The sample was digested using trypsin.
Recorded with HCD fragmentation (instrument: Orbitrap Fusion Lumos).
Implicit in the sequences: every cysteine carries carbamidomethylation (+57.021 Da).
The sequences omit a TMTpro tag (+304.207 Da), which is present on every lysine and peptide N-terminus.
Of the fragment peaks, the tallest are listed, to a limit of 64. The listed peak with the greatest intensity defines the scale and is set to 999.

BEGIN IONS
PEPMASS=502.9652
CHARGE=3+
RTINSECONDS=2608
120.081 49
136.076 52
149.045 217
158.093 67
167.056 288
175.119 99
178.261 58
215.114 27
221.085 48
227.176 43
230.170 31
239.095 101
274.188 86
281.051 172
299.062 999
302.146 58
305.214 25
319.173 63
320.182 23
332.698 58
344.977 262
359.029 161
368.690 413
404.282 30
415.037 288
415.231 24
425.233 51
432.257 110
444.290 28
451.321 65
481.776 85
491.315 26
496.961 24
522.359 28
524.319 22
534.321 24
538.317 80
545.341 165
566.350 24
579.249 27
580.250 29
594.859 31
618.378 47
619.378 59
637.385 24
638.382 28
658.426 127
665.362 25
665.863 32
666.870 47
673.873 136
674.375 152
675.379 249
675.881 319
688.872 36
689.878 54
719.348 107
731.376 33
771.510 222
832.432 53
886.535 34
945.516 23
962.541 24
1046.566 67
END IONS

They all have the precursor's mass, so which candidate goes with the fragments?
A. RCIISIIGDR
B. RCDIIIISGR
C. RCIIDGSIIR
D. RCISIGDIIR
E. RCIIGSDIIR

B fits best.

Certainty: 99%
Ions assigned: y1 (175.119) | y3 (319.173) | y4 (432.257) | y5 (545.341) | y6 (658.426) | y7 (771.510) | y8 (886.535) | y9 (1046.566) | b3^2 (368.690) | b4^2 (425.233) | b5 (962.541) | b5^2 (481.776) | b6^2 (538.317) | b7^2 (594.859) | y1-NH3 (158.093) | y2-NH3 (215.114) | y3-NH3 (302.146) | y4-NH3 (415.231) | b3-NH3 (719.348) | b4-NH3 (832.432) | b5-NH3 (945.516) | p-H2O^3 (496.961) | whole tag (305.214)